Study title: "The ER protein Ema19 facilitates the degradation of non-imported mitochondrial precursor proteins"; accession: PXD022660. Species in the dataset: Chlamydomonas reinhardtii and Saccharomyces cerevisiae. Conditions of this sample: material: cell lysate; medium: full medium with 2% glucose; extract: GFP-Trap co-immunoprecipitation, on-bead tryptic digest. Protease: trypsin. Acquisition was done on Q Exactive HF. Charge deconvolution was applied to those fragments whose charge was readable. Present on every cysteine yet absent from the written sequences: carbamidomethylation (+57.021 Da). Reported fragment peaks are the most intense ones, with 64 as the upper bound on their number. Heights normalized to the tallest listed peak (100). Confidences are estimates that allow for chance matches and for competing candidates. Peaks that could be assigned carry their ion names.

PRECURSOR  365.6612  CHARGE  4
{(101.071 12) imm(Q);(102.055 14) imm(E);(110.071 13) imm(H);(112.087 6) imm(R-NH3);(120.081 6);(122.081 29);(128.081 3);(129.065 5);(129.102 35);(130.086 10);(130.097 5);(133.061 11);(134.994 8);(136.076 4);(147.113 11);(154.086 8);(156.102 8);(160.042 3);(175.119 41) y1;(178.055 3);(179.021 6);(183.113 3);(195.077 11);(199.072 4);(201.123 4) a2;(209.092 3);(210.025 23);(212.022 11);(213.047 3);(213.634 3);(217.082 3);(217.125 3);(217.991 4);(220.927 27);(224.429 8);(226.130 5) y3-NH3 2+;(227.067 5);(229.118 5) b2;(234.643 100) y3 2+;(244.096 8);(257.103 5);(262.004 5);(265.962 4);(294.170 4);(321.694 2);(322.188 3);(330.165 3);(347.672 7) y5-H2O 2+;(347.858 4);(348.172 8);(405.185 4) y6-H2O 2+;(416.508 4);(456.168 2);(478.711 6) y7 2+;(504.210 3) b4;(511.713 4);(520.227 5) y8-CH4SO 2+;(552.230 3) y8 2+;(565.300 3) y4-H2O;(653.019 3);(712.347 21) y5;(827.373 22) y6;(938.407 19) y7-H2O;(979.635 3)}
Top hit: IDQM(ox)EDEDHRR (99%)
PTMs: oxidation on M4
Molecular formula: C56H90N20O24S
Bond coverage: 7 of 10
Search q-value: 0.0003
Protein: Nucleoside transporter FUN26 (FUN26, P31381)
Organism: Saccharomyces cerevisiae
Neutral mass: 1458.616 Da